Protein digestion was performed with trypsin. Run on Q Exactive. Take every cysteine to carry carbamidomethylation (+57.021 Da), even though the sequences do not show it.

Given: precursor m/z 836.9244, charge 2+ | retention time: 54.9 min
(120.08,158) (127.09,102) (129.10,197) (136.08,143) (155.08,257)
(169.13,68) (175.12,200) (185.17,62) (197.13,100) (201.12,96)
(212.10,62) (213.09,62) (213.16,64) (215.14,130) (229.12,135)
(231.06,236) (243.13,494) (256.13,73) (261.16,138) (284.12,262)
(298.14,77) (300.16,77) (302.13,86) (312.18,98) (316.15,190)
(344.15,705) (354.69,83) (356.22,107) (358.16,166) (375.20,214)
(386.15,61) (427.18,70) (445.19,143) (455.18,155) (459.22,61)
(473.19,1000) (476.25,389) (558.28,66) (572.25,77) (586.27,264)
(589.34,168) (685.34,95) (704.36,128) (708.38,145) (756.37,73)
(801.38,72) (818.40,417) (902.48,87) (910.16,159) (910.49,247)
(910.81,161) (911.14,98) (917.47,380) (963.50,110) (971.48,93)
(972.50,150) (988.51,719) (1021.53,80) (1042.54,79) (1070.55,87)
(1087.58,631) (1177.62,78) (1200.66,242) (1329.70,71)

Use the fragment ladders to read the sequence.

Neutral mass 1671.834 Da (precursor m/z 836.9244, 2+).

y ladder, starting at 19.018 for water plus a proton, read from the C-terminus:
y2 261.16: +242.14 = a gap consistent with E + L/I, or K + N
y3 375.20: +114.04 = N
y4 476.25: +101.05 = T
y6 704.36: +228.11 = a gap consistent with D + L/I, or E + V, or M + P
y7 818.40: +114.04 = N
y8 917.47: +99.07 = V
y9 988.51: +71.04 = A
y10 1087.58: +99.07 = V
y11 1200.66: +113.08 = L/I
y12 1329.70: +129.04 = E
What remains between the final y ion and the whole peptide (MH+)? 343.14 = an open gap

b series from the N-terminal end, starting value H+ (1.007):
b2 231.06: +230.05 = perhaps D + D
b3 344.15: +113.09 = L/I
b4 473.19: +129.04 = E
b5 586.27: +113.08 = L/I
b6 685.34: +99.07 = V
b7 756.37: +71.03 = A

Sequence with mass gaps: {230.05}LELVAVN{228.11}TN{242.14}. L stands for leucine or isoleucine, which have the same mass.

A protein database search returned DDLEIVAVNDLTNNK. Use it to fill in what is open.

- DD: calculated 230.054, observed 230.05
- DL: calculated 228.111, observed 228.11
- NK: calculated 242.138, observed 242.14
The whole peptide comes to 1671.832 Da, against 1671.834 measured.

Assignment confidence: 0.99
Interpreted peaks: y2+ at 261.16; y3+ at 375.20; y4+ at 476.25; y6+ at 704.36; y7+ at 818.40; y8+ at 917.47; y9+ at 988.51; y10+ at 1087.58; y11+ at 1200.66; y12+ at 1329.70; b2+ at 231.06; b3+ at 344.15; b4+ at 473.19; b5+ at 586.27; b6+ at 685.34; b7+ at 756.37; y1-H2O+ at 129.10; y4-NH3+ at 459.22; y7-NH3+ at 801.38; y9-NH3+ at 971.48; y10-NH3+ at 1070.55; b4-H2O+ at 455.18; a3+ at 316.15; a4+ at 445.19; a5+ at 558.28; internal IV-CO at 185.17; internal LT-H2O at 197.13; internal DL-CO at 201.12; internal IV at 213.16; internal LT at 215.14; internal DL at 229.12; internal LE at 243.13; internal LEI at 356.22; internal DLE at 358.16